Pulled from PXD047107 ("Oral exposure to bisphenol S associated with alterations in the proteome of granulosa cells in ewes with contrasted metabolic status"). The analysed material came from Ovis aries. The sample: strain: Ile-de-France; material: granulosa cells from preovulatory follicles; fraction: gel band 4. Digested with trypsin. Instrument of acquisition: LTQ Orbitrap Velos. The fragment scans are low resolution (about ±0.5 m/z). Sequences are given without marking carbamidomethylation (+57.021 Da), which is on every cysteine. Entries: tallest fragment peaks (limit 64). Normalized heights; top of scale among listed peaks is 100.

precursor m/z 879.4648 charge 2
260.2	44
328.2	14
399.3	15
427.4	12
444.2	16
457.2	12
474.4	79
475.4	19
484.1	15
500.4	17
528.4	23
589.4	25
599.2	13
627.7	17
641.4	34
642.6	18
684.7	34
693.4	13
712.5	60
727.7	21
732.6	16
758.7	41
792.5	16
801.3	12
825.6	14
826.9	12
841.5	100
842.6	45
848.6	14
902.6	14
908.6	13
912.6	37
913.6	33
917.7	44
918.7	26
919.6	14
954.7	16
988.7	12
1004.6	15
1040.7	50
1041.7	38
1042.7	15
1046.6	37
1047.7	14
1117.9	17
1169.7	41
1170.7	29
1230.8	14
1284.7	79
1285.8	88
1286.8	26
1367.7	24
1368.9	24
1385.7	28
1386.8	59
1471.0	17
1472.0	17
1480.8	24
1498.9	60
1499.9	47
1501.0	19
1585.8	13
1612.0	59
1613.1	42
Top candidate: IERELAEAQEDTILK (confidence 0.99)
Mods: none
Chemical formula: C75H128N20O28
Precursor mass error: -3.2 ppm
Intensity explained: 65%
Cleavages seen: 13 of 14
Explained peaks: 260.2 (y2); 474.4 (y4); 589.4 (y5); 917.7 (y8); 1046.6 (y9); 1230.8 (y11); 758.7 (y13²⁺); 399.3 (b3); 528.4 (b4); 641.4 (b5); 712.5 (b6); 841.5 (b7); 912.6 (b8); 1040.7 (b9); 1169.7 (b10); 1284.7 (b11); 1385.7 (b12); 693.4 (b12²⁺); 1498.9 (b13); 1612.0 (b14); 1367.7 (b12-H2O); 1480.8 (b13-H2O); 500.4 (a4); 475.4 (y4 iso1); 642.6 (b5 iso1); 842.6 (b7 iso1); 918.7 (y8 iso1); 1041.7 (b9 iso1); 1047.7 (y9 iso1); 1170.7 (b10 iso1); 1499.9 (b13 iso1); 1613.1 (b14 iso1)